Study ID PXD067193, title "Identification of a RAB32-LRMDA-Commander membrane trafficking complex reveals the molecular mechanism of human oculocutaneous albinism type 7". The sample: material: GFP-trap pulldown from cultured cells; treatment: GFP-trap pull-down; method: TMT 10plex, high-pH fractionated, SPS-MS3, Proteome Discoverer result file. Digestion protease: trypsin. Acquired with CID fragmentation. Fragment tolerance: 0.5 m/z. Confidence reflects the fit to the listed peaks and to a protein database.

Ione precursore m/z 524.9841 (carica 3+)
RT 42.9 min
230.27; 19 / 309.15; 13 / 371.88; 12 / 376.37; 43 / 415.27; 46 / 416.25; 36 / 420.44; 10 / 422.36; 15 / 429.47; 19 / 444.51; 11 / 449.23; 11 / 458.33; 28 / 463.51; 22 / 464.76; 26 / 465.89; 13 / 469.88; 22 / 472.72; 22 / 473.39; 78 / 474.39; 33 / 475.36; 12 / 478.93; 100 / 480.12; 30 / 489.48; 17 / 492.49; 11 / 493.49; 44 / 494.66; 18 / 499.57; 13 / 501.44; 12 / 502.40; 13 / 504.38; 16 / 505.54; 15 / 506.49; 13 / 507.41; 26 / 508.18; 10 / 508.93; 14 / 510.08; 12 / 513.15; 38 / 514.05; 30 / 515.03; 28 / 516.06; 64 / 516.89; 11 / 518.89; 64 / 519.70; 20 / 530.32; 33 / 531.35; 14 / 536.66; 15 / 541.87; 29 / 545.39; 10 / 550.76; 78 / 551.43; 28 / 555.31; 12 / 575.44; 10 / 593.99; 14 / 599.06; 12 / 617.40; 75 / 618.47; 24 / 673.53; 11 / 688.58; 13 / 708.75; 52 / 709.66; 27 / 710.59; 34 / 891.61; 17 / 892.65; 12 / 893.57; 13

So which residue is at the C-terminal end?
Residue: lysine (K).

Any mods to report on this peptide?
Yes; a TMT 6/10/11-plex tag on K2 and a TMT 6/10/11-plex tag on K11.

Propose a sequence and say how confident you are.
LK[TMT6plex]GDVDVSGPK[TMT6plex]
Assignment confidence: 99%

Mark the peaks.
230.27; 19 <unassigned> / 309.15; 13 <unassigned> / 371.88; 12 <b5++> / 376.37; 43 <y1+> / 415.27; 46 <unassigned> / 416.25; 36 <unassigned> / 420.44; 10 <unassigned> / 422.36; 15 <unassigned> / 429.47; 19 <b6++> / 444.51; 11 <unassigned> / 449.23; 11 <unassigned> / 458.33; 28 <unassigned> / 463.51; 22 <unassigned> / 464.76; 26 <unassigned> / 465.89; 13 <unassigned> / 469.88; 22 <unassigned> / 472.72; 22 <unassigned> / 473.39; 78 <y2+> / 474.39; 33 <y2+ isotope> / 475.36; 12 <unassigned> / 478.93; 100 <b7++> / 480.12; 30 <unassigned> / 489.48; 17 <unassigned> / 492.49; 11 <unassigned> / 493.49; 44 <unassigned> / 494.66; 18 <unassigned> / 499.57; 13 <unassigned> / 501.44; 12 <unassigned> / 502.40; 13 <unassigned> / 504.38; 16 <unassigned> / 505.54; 15 <unassigned> / 506.49; 13 <unassigned> / 507.41; 26 <unassigned> / 508.18; 10 <unassigned> / 508.93; 14 <unassigned> / 510.08; 12 <unassigned> / 513.15; 38 <unassigned> / 514.05; 30 <unassigned> / 515.03; 28 <unassigned> / 516.06; 64 <unassigned> / 516.89; 11 <unassigned> / 518.89; 64 <unassigned> / 519.70; 20 <unassigned> / 530.32; 33 <y3+> / 531.35; 14 <y3+ isotope> / 536.66; 15 <unassigned> / 541.87; 29 <unassigned> / 545.39; 10 <unassigned> / 550.76; 78 <b9++> / 551.43; 28 <unassigned> / 555.31; 12 <unassigned> / 575.44; 10 <unassigned> / 593.99; 14 <unassigned> / 599.06; 12 <unassigned> / 617.40; 75 <y4+> / 618.47; 24 <y4+ isotope> / 673.53; 11 <unassigned> / 688.58; 13 <unassigned> / 708.75; 52 <unassigned> / 709.66; 27 <unassigned> / 710.59; 34 <unassigned> / 891.61; 17 <unassigned> / 892.65; 12 <unassigned> / 893.57; 13 <unassigned>

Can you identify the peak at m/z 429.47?
You are looking at b6++ at m/z 429.47, which corresponds to the first 6 residues (LKGDVD), charge 2+.